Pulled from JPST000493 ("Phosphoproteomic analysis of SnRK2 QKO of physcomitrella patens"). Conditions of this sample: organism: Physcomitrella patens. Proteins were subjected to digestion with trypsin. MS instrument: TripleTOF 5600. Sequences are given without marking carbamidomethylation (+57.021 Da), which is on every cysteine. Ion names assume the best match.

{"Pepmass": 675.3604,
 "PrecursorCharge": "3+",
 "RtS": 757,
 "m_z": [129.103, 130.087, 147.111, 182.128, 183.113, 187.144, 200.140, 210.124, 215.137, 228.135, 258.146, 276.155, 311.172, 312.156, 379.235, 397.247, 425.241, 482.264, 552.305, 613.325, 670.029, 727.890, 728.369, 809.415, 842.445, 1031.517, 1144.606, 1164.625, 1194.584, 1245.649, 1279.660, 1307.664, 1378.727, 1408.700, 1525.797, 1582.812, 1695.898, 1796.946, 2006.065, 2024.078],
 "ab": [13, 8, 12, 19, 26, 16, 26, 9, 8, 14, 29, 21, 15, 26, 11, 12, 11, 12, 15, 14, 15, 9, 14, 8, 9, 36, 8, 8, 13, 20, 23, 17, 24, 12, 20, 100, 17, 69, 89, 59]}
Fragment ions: 129.103 y1-18, 130.087 y1-17, 147.111 y1, 200.140 a2, 210.124 b2-18, 228.135 b2, 258.146 y2-18, 276.155 y2, 311.172 b3-18, 312.156 b3-17, 425.241 b4-17, 482.264 b5-17, 552.305 y4, 727.890 b13-18(2+), 728.369 b13-17(2+), 809.415 b14-18(2+), 842.445 b8-18, 1164.625 y9, 1279.660 y10, 1378.727 y11, 1525.797 y12, 1582.812 y13, 1695.898 y14, 1796.946 y15, 2024.078 parent
Best hit: QVTLGFVDLLRDDYIEK (0.99)
Molecular formula: C92H146N22O29; Monoisotopic mass: 2023.0626 Da; Precursor mass error: -1.6 ppm; Matched intensity: 64%; Bond coverage: 10 of 16